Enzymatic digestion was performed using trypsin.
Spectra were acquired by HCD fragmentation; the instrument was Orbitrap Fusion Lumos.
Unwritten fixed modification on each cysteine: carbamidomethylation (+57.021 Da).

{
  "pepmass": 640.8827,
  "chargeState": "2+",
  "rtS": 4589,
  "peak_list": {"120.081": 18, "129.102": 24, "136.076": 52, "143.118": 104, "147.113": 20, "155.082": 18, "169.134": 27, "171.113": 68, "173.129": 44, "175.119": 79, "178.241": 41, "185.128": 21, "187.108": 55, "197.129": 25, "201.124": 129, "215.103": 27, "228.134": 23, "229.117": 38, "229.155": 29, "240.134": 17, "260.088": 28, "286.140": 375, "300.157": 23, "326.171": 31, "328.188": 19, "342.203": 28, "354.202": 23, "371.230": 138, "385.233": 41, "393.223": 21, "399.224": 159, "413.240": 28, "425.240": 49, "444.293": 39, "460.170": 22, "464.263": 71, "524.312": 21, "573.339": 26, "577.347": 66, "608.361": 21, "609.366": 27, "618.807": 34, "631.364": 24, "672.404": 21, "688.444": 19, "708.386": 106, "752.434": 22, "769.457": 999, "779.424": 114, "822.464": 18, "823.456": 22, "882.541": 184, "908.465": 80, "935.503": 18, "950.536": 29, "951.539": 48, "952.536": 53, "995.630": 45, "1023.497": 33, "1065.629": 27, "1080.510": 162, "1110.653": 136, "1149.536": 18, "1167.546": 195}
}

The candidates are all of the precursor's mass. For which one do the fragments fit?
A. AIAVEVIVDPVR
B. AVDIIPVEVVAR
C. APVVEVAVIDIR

The peptide is AVDIIPVEVVAR (B). Matches (b and y ions) = 2 for A, 13 for B and 1 for C.

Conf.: 0.99
Explained peaks: y1 +R (175.119), y4 +VVA (444.293), y5 +E (573.339), y6 +V (672.404), y7 +P (769.457), y7++ (385.233), y8 +I (882.541), y9 +I (995.630), y10 +D (1110.653), b2 +AV (171.113), b3 +D (286.140), b4 +I (399.224), b6 +IP (609.366), y7-NH3 (752.434), a2 (143.118), a4 (371.230), internal PV-CO (169.134), internal VD-CO (187.108), internal PV (197.129), internal DI-CO (201.124), internal VD (215.103), internal DI (229.117), internal PVE (326.171), internal VDI (328.188), internal DII (342.203), internal PVEV (425.240), internal PVEVV (524.312)